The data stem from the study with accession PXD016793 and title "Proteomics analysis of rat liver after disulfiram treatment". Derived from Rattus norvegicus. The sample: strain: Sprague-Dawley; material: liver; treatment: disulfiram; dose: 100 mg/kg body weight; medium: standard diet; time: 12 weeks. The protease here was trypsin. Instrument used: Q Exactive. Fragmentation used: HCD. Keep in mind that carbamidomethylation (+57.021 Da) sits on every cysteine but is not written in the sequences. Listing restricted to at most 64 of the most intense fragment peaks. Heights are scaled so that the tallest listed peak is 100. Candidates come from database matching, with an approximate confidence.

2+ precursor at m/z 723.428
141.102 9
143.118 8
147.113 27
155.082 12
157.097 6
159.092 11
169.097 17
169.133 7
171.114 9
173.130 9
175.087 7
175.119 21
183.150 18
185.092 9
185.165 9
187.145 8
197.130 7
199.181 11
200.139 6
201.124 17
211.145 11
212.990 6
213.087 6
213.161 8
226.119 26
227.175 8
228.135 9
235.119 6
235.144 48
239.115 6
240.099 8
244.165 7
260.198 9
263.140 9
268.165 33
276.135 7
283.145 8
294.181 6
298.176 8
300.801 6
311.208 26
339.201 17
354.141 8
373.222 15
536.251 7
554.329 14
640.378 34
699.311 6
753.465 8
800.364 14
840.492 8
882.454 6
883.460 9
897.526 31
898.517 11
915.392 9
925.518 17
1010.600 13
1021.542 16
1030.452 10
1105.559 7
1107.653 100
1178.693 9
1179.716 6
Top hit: LGPAPLGSLPAVPTR, 0.99
PTMs: none
Monoisotopic mass: 1444.8402 Da
Explained intensity: 44%
Bond coverage: 10 of 14
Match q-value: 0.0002
Observed mass: 1444.841 Da
Order not shown by the fragments: L1-G2, P10-V12, P13-T14
Identified fragments:
a2 143.118
b2 171.114
y1 175.119
int(GPA) 226.119
b3 268.165
int(SLP) 298.176
a4 311.208
b4 339.201
y3 373.222
y11^2 554.329
y6 640.378
y7 753.465
y8 840.492
y9 897.526
y10 1010.600
y11 1107.653
y12 1178.693